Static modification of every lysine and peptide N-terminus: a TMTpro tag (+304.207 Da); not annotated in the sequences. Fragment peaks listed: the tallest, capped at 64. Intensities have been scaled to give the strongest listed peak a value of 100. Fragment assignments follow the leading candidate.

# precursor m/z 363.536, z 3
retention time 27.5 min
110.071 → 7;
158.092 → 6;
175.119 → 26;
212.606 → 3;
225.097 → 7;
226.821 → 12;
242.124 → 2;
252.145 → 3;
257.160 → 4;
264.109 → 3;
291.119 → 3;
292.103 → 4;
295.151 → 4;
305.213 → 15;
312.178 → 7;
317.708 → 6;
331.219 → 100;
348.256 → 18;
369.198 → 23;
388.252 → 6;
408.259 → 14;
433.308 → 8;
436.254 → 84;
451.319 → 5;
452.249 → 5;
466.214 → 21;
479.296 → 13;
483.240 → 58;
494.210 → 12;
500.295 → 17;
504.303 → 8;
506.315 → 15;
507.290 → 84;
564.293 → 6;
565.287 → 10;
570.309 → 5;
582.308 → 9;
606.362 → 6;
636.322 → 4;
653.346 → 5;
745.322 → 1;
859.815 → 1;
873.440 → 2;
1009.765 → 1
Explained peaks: y(1) +R 175.119; y(2) +H 312.178; y(3) +G 369.198; y(4) +N 483.240; y(4)²⁺ 242.124; y(5) +V 582.308; y(6) +A 653.346; b(1) +M 436.254; b(2) +A 507.290; b(3) +V 606.362; y(1)-NH3 158.092; y(2)-NH3 295.151; y(4)-NH3 466.214; y(5)-NH3 565.287; y(6)-NH3 636.322; a(1) 408.259; a(2) 479.296; imm. H 110.071; cleaved tag 305.213
ID: MAVNGHR [0.99]
Elemental formula: C39[13C]7H78N14[15N]2O12S | Calculated monoisotopic mass: 1087.5881 Da | Matched intensity: 61% | Measured neutral mass: 1087.586 Da | Residues whose order the peaks leave open: none

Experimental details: Digestion: trypsin. Spectra from Orbitrap Fusion Lumos.